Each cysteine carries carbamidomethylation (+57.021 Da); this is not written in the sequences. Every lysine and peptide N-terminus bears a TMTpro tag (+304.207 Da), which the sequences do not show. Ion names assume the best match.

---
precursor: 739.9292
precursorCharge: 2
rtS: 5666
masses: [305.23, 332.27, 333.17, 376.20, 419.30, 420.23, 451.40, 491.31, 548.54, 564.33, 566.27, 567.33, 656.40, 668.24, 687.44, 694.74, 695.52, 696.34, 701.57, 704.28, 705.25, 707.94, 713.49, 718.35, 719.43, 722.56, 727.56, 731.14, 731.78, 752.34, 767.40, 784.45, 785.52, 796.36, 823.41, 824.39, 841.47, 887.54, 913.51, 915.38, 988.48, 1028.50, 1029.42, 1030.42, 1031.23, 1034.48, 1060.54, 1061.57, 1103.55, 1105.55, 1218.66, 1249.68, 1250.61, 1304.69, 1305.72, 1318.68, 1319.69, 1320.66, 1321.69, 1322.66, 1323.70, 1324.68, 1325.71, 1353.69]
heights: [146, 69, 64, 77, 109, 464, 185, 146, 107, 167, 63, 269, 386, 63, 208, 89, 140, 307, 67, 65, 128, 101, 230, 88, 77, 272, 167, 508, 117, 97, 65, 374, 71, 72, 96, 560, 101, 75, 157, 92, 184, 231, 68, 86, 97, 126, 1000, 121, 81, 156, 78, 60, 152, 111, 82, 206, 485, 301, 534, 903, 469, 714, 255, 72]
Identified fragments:
- 451.40: y1 +K
- 564.33: y2 +I
- 727.56: y3 +Y
- 841.47: y4 +N
- 988.48: y5 +F
- 1103.55: y6 +D
- 376.20: b1 +A
- 491.31: b2 +D
- 752.34: b4 +FN
- 915.38: b5 +Y
- 1028.50: b6 +I
- 887.54: a5
- 731.14: parent-H2O²⁺
- 1029.42: b6 M+1
Possible identities:
1. ADFNYIK | 90%
Modified residues: only the fixed ones; Formula: C57[13C]14H109N11[15N]4O18; Calculated monoisotopic mass: 1477.8426 Da; Bond coverage: 6 of 6; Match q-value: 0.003; From protein: Serine/threonine-protein kinase SMG1 (SMG1, Q96Q15); Neutral mass: 1477.844 Da; Residues the ladder does not order: none

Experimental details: Sample: Homo sapiens. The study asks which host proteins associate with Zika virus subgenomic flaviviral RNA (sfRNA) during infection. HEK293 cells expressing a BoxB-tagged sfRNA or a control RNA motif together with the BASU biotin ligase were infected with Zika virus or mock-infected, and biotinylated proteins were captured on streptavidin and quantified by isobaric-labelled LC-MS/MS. Sample details: strain: HEK293; material: streptavidin pulldown of cell lysate; extract: biotinylated proteins (BASU proximity labelling, streptavidin enrichment); mixed conditions: ZIKV sfRNA-BoxB or control RNA motif, Zika virus or mock infection. Proteolysis: trypsin. MS/MS on Q Exactive HF, fragmentation by CID. MS2 resolution: low (0.5 m/z tolerance).